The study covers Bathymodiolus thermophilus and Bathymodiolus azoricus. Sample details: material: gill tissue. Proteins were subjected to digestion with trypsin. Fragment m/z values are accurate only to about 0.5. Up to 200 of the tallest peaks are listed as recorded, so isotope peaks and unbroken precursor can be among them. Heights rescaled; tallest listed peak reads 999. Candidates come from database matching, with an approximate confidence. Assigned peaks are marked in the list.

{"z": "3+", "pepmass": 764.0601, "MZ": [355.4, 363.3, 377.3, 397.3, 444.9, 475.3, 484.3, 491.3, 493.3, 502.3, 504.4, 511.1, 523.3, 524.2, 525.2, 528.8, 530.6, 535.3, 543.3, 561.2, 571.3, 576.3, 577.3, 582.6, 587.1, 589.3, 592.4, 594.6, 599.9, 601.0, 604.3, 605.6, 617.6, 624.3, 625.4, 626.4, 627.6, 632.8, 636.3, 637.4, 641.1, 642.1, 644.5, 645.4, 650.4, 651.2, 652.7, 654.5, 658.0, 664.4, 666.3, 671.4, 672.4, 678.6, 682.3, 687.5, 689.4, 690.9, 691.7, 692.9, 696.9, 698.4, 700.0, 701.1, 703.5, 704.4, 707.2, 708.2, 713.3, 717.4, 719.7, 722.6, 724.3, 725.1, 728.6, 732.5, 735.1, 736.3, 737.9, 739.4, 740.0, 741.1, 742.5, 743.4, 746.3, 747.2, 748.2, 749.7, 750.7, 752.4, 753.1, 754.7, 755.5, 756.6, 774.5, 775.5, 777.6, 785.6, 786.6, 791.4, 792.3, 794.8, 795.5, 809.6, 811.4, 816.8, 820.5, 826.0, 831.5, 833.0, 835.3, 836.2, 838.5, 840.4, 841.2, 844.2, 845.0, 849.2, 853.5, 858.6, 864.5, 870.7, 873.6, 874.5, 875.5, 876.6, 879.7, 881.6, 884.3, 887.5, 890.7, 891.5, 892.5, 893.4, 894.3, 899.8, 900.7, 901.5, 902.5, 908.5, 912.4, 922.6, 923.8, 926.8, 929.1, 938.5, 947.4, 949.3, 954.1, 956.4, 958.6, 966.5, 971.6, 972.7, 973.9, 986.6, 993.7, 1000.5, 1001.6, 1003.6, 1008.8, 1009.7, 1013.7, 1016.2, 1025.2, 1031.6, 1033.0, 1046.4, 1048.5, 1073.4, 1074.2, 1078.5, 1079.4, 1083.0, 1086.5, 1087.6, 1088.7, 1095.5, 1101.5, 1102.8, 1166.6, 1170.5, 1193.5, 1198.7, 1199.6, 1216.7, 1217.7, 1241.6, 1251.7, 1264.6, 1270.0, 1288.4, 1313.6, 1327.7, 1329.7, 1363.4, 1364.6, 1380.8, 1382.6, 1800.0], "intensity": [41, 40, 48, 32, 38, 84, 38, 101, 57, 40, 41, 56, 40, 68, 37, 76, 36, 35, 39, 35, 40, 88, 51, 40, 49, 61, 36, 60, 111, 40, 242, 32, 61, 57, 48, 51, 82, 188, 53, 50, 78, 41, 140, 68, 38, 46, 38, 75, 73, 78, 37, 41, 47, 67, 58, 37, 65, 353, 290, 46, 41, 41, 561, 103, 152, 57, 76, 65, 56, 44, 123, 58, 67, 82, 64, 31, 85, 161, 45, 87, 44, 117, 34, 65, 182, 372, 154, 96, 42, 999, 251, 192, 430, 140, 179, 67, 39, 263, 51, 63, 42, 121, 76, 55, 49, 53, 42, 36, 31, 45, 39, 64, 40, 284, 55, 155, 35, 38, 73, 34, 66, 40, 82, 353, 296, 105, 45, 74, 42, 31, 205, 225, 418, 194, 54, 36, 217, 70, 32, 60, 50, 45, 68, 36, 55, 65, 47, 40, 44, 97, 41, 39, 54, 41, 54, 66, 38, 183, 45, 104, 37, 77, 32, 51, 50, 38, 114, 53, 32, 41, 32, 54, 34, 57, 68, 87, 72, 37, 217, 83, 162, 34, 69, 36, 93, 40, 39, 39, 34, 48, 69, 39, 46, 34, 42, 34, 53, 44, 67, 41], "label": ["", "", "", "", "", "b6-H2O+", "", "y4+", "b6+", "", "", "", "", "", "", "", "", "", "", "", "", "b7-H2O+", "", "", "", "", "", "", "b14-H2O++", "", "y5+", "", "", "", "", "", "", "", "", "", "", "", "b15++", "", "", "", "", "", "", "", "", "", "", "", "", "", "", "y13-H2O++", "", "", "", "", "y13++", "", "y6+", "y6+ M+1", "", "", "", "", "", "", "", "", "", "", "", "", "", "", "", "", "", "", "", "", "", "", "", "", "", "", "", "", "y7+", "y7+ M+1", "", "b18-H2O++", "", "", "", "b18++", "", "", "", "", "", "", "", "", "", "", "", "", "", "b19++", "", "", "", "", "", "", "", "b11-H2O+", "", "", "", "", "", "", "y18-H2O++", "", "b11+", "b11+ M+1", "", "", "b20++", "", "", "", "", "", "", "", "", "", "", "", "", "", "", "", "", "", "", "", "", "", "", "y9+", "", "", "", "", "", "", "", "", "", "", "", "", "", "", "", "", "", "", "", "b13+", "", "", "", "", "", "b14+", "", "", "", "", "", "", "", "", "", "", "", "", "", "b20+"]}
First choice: GGGTGYTGGAIPLNAQTAVINTEK (very high)
Modified residues: none; Monoisotopic mass: 2289.1601 Da; Precursor error: -0.7 ppm; Cleavages seen: 9 of 23; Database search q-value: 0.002; Order not shown by the fragments: G1-Y6, T7-I11, P12-L13, Q16-T17, N21-K24